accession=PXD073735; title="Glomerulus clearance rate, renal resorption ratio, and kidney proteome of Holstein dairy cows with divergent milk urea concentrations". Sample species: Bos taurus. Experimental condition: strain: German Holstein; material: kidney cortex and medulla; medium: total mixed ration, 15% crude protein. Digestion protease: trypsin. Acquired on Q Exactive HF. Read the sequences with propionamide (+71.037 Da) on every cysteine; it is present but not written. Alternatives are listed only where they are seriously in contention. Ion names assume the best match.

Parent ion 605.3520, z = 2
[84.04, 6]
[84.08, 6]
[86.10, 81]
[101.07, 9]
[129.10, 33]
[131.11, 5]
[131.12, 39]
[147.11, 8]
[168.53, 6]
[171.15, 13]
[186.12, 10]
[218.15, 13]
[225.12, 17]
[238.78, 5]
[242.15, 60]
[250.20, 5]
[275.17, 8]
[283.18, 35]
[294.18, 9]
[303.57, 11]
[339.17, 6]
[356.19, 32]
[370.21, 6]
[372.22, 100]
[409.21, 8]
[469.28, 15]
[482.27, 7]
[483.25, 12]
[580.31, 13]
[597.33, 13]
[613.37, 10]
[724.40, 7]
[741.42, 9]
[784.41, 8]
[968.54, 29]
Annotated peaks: y2 218.15; y3 275.17; y4 372.22; y6 613.37; y7 741.42; y9 968.54; b2 242.15; b3 356.19; b4 469.28; b5 597.33; y5-NH3 483.25; y7-NH3 724.40; b2-NH3 225.12; b3-NH3 339.17; b5-NH3 580.31; internal GK 186.12; internal PGK 283.18; internal QLQ 370.21; Q-NH3 immonium 84.04; K-NH3 immonium 84.08; L/I immonium 86.10; Q immonium 101.07
Top candidate: LQNLQLQPGKA
Estimated confidence: confident, 99%
Modifications: none
Monoisotopic mass: 1208.6877 Da
Intensity explained: 76%
Bond coverage: 7 of 10
Source protein: Sterol carrier protein 2 (SCP2, P07857)
Specificity: one end was not made by the enzyme
Order not shown by the fragments: L1-Q2, L6-Q7, K10-A11